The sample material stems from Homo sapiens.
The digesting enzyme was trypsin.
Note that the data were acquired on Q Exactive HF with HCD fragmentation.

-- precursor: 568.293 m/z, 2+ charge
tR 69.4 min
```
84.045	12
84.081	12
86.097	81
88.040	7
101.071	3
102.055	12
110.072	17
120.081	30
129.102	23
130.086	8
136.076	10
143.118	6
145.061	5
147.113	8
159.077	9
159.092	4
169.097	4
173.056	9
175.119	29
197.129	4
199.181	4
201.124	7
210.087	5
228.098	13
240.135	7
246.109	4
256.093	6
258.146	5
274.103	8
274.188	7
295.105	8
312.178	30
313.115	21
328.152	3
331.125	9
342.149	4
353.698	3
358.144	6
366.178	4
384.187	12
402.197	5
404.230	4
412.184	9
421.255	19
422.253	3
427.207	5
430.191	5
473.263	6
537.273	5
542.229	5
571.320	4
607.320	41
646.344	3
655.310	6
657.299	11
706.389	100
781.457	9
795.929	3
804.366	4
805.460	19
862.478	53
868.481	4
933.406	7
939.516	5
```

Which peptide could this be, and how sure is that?
DGTGVVE[Carbamidomethyl]FVR
Probability: 90%
Other candidates: none found

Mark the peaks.
88.040 = a1; 120.081 = immonium F; 145.061 = a2; 159.077 = GT internal; 173.056 = b2; 175.119 = y1; 240.135 = TGV-H2O internal; 246.109 = a3; 256.093 = b3-H2O; 258.146 = TGV internal; 274.103 = b3; 274.188 = y2; 313.115 = b4-H2O; 331.125 = b4; 353.698 = y5++; 402.197 = a5; 404.230 = y3-NH3; 412.184 = b5-H2O; 421.255 = y3; 430.191 = b5; 473.263 = y8-H2O++; 607.320 = y4; 706.389 = y5; 805.460 = y6; 862.478 = y7

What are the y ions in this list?
y1, y2, y3, y4, y5, y6 and y7.

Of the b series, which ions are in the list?
b2, b3, b4 and b5.

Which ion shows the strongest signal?
That's y5 at m/z 706.389, in other words the last 5 residues (VEFVR), charge 1+.

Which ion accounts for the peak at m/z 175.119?
At m/z 175.119: y1, corresponding to the last residue (R), charge 1+.